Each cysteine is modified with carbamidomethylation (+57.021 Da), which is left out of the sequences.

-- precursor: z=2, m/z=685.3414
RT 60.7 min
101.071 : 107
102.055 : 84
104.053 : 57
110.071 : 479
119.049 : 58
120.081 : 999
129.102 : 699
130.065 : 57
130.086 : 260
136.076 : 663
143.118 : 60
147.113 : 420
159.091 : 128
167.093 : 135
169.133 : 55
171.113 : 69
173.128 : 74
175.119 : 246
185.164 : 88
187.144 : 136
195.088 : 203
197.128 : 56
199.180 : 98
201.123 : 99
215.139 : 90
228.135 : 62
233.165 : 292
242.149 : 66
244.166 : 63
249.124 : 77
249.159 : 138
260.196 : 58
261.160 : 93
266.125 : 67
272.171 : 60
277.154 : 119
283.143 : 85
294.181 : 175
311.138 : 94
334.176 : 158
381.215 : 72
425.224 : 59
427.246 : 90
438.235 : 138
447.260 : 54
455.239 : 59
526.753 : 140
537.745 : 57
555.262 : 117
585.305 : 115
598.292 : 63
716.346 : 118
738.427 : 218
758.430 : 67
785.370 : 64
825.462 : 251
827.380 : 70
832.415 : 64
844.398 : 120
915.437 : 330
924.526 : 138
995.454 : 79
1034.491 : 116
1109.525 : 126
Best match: FLGHAQMFGSFK
Assignment confidence: secure
Formula: C65H92N16O15S; Calculated mass: 1368.6649 Da; Precursor error: +2.5 ppm; Share of listed intensity explained: 61%; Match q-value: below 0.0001; Observed mass: 1368.668 Da
Peak labels: Q immonium = 101.07, M immonium = 104.05, H immonium = 110.07, F immonium = 120.08, y1-H2O = 129.10, y1-NH3 = 130.09, LG-CO internal = 143.12, y1 = 147.11, GH-CO internal = 167.09, LG internal = 171.11, GH internal = 195.09, a2 = 233.17, b2 = 261.16, GHA internal = 266.13, y2-NH3 = 277.15, y2 = 294.18, y3 = 381.22, a4 = 427.25, y4 = 438.24, b4 = 455.24, y9(2+) = 526.75, y10(2+) = 555.26, y5 = 585.31, y6 = 716.35, b7 = 785.37, y7-NH3 = 827.38, y7 = 844.40, y8 = 915.44, y9-H2O = 1034.49, y10 = 1109.53

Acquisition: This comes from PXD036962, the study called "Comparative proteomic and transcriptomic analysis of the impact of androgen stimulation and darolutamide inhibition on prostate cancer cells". Sample organism: Homo sapiens. Experimental condition: strain: VCaP; material: prostate cancer cell line. Digestion of the proteins employed trypsin. Fragmentation was carried out by HCD, with Q Exactive Plus as the instrument.